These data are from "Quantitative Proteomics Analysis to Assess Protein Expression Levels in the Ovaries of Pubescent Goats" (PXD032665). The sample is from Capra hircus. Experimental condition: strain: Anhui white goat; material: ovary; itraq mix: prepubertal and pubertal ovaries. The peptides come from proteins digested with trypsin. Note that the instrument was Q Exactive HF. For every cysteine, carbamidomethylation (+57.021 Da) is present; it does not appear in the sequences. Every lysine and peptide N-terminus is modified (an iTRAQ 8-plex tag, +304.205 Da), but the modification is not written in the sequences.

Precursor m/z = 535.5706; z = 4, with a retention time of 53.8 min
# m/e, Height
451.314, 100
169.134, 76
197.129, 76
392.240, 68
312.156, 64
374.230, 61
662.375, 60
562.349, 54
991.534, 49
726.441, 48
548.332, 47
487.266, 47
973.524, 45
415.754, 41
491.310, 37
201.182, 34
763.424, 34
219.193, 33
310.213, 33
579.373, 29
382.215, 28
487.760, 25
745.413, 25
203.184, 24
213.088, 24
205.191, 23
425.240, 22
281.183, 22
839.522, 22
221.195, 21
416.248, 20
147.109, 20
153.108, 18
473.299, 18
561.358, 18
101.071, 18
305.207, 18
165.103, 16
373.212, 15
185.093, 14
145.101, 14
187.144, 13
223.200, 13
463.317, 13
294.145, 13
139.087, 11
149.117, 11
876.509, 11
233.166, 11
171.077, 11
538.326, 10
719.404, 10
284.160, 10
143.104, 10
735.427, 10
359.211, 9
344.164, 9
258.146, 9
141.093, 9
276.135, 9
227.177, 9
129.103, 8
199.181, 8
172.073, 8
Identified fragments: 451.314 y1, 579.373 y2, 726.441 y3, 839.522 y4, 392.240 b1, 491.310 b2, 548.332 b3, 662.375 b4, 763.424 b5, 876.509 b6, 991.534 b7, 562.349 y2-NH3, 473.299 b2-H2O, 745.413 b5-H2O, 973.524 b7-H2O, 463.317 a2, 735.427 a5, 310.213 int. PVI, 312.156 int. DPV, 425.240 int. IDPV, 101.071 imm(Q)
Match: SVGNTIDPVILFQK (confidence 99%)
Chemical formula: C84[13C]14H163N23[15N]2O27
Calculated monoisotopic mass: 2138.2561 Da
Intensity explained: 48%
Bonds covered: 11 of 13
Source protein: Microtubule associated protein 1B (MAP1B, A0A452EI94)
Position in protein: 401-414
Order taken from the database: P8-I10